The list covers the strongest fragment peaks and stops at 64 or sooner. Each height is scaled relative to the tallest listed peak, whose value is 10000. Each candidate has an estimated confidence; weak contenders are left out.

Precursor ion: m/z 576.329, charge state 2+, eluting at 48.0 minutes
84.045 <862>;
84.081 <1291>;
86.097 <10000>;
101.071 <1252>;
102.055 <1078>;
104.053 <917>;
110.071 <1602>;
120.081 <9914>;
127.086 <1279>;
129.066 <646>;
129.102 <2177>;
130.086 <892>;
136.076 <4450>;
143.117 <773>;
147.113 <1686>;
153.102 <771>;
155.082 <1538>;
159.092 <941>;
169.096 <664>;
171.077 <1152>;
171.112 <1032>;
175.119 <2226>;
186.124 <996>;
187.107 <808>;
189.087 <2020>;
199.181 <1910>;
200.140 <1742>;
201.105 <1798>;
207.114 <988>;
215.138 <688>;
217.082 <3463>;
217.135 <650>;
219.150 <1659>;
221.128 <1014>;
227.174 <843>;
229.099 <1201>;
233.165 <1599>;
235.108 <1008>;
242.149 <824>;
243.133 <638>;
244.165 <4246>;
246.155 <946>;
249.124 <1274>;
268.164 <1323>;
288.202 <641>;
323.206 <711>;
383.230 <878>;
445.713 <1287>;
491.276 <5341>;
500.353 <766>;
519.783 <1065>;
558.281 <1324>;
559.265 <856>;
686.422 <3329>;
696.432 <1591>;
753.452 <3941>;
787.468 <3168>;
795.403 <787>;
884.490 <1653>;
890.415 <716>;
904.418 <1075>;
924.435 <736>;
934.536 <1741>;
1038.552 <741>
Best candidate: LGPMGPLLEPK
Probability correct: 99%
Backbone bonds with an ion: 7 of 10
Taxon: Psylliodes chrysocephalus
Ions assigned: 147.113 -> y1; 244.165 -> y2; 696.432 -> y6; 753.452 -> y7; 884.490 -> y8; 491.276 -> y9 2+; 1038.552 -> y10; 519.783 -> y10 2+; 171.112 -> b2; 268.164 -> b3; 129.102 -> y1-H2O; 130.086 -> y1-NH3; 153.102 -> b2-H2O; 143.117 -> a2; 84.045 -> imm. E-H2O; 84.081 -> imm. K-NH3; 86.097 -> imm. L/I; 102.055 -> imm. E; 104.053 -> imm. M

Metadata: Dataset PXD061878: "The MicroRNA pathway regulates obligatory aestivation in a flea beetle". The biological source of the sample is Psylliodes chrysocephalus. Sample conditions: material: whole body, adult females (pool of 4). The proteins had been digested by trypsin. Spectra were recorded on Q Exactive using HCD fragmentation.